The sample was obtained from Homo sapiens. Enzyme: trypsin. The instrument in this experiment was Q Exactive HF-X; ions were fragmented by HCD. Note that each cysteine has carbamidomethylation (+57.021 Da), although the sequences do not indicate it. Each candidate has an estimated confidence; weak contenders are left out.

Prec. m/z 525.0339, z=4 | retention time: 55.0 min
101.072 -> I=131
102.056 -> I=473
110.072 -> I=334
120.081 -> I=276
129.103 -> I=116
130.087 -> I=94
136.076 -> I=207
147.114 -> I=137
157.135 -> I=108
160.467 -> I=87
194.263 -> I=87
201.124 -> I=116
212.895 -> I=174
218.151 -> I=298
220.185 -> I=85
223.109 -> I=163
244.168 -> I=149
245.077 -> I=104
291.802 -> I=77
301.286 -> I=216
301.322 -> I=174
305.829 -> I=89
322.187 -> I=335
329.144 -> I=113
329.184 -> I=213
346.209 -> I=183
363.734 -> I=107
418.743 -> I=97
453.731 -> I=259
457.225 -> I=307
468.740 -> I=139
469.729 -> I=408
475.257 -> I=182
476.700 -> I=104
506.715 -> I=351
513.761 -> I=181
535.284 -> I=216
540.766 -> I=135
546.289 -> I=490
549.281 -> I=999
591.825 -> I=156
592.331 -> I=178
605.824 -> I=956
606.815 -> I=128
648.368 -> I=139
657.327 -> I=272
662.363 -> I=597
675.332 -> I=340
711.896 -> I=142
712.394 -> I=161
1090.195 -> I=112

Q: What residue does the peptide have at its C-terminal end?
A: The residue is lysine (K).

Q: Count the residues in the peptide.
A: Number of residues: 19.

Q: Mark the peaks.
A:
147.114 → y1
218.151 → y2
346.209 → y3
475.257 → y4
546.289 → y5
675.332 → y6
549.281 → b10^2
605.824 → b11^2
662.363 → b12^2
711.896 → b13^2
129.103 → y1-H2O
130.087 → y1-NH3
201.124 → y2-NH3
329.184 → y3-NH3
657.327 → y6-H2O
540.766 → b10-NH3^2
329.144 → int. QAE
101.072 → immonium Q
102.056 → immonium E
110.072 → immonium H
712.394 → b13^2 iso1

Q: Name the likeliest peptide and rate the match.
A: IHIQAENGPHLLVEAEQAK 98%

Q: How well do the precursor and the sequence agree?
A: By calculation the m/z is 525.0326, which means an error of +2.4 ppm.

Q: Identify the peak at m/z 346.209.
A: The signal at m/z 346.209 is annotated y3: the last 3 residues (QAK), charge 1+.

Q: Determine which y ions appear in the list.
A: y1, y2, y3, y4, y5 and y6.

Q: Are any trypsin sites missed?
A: No missed sites.